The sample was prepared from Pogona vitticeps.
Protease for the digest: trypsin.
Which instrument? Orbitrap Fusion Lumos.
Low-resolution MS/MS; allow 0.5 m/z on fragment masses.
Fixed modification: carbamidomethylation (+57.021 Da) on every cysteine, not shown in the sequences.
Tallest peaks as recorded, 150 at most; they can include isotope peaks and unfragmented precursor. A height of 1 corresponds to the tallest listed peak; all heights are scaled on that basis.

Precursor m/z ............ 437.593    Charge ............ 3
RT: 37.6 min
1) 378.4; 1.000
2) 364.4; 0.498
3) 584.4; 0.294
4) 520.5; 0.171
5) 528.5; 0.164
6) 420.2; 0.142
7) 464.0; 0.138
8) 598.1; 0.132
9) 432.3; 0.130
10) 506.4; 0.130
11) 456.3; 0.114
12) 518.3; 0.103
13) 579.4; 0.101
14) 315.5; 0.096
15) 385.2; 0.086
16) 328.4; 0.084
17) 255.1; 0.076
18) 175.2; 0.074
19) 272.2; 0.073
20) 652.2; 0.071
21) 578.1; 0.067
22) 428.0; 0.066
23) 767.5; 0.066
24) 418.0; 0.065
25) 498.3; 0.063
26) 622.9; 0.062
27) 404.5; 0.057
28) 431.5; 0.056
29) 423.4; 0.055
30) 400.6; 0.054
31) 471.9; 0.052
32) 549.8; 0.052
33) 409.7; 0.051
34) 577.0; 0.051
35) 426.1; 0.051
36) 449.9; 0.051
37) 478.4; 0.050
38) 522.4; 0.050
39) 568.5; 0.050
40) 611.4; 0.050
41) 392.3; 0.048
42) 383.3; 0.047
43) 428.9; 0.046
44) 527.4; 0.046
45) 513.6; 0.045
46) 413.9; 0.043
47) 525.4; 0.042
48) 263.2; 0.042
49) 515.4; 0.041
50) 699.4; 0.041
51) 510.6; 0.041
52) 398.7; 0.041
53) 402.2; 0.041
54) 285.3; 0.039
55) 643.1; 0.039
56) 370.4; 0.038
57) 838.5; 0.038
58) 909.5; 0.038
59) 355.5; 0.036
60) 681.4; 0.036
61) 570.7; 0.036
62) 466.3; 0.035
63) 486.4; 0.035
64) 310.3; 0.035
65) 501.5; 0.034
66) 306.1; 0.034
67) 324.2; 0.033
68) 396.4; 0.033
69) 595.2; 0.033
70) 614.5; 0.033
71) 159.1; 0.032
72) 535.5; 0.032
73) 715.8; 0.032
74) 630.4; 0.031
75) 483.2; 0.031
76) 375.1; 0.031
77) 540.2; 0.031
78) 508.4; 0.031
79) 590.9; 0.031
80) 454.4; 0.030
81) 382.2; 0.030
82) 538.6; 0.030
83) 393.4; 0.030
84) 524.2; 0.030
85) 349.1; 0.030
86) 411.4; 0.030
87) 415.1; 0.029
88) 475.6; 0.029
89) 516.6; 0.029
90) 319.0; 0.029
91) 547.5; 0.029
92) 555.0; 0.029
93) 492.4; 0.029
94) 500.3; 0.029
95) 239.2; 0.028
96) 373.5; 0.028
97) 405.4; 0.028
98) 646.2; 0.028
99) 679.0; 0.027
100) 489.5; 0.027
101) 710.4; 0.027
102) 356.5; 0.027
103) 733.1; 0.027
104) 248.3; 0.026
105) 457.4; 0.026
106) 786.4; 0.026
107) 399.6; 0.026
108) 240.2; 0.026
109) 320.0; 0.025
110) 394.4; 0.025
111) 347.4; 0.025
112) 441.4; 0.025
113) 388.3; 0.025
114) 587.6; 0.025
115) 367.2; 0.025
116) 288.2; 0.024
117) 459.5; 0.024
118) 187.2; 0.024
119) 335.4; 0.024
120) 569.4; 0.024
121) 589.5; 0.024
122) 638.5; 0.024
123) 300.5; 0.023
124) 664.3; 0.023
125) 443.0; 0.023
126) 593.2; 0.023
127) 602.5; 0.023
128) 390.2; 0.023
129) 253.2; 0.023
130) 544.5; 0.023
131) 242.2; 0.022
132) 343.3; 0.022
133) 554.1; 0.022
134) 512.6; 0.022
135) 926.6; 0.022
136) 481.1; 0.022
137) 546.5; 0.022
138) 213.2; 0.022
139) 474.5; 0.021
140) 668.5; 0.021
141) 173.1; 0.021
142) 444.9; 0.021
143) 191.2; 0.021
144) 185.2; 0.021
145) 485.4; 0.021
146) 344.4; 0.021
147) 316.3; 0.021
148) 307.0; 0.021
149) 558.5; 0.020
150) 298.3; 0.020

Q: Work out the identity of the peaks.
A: y1 (175.2), y2 (272.2), b6 2+ (364.4), y3 (385.2), y4 (456.3), y4 isotope (457.4), b9 2+ (464.0), b10 2+ (520.5), b4 (525.4), y10 2+ (528.5), y6 (584.4), y7 (699.4), y8 (786.4), b9 (926.6)

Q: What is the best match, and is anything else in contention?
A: VRLRSDGAAIPR (0.99)

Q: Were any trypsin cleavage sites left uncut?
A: The enzyme failed to cut after R2 and R4, giving a count of 2.

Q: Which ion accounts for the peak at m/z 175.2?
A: m/z: 175.2 | Ion: y1 | Description: the last residue (R), charge 1+

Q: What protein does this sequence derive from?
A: SLIT-ROBO Rho GTPase-activating protein 3 (SRGAP3, A0A6J0TFF0), residues 855 to 866.